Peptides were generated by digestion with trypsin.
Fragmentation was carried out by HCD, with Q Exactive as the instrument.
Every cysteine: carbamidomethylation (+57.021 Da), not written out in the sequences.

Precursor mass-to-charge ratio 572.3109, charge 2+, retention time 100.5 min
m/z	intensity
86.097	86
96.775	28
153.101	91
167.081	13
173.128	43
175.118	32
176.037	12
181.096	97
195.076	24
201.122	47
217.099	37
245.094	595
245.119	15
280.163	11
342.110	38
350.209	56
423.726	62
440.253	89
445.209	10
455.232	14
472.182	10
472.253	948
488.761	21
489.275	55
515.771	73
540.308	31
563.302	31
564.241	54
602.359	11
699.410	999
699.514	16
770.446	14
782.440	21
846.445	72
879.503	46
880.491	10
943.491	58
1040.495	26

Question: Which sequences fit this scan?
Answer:
1. LSPM[Oxidation]PISVQR: 99%

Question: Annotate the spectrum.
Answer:
175.12  y1
489.28  y4
602.36  y5
699.41  y6
350.21  y6^2+
846.45  y7
423.73  y7^2+
943.49  y8
472.25  y8^2+
515.77  y9^2+
201.12  b2
445.21  b4
879.50  y8-CH4SO
440.25  y8-CH4SO^2+
280.16  b3-H2O
173.13  a2
540.31  p-CH4SO^2+
563.30  p-H2O^2+
217.10  int. PM[Oxidation]-CO
245.09  int. PM[Oxidation]
455.23  int. PM[Oxidation]PI
86.10  imm. L/I